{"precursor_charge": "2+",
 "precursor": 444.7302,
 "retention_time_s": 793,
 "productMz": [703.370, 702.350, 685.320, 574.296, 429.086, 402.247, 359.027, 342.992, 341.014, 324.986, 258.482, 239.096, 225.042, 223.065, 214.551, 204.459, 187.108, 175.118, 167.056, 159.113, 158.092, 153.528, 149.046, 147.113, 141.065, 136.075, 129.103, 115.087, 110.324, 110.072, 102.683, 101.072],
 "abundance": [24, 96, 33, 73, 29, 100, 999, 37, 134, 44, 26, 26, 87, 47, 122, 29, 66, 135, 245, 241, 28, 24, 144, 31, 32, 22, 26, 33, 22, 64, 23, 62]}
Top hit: SVQGDGGIR, very high, 99%
PTMs: none
Calculated monoisotopic mass: 887.4461 Da
Precursor mass error: -0.3 ppm
Backbone bonds with an ion: 4 of 8
Organism: Mycobacterium tuberculosis
Measured neutral mass: 887.446 Da
Identified fragments:
- 101.072: imm Q
- 158.092: y1-NH3+
- 159.113: a2+
- 175.118: y1+
- 187.108: b2+
- 402.247: y4+
- 574.296: y6+
- 685.320: y7-NH3+
- 702.350: y7+

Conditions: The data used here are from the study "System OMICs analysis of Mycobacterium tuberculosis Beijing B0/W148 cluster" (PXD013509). The biological material was derived from Mycobacterium tuberculosis. Recorded for this sample: material: cells; medium: Middlebrook 7H9 with OADC; extract: whole-cell lysate, in-gel trypsin digest. The sample was digested using trypsin. Acquisition was done on Q Exactive.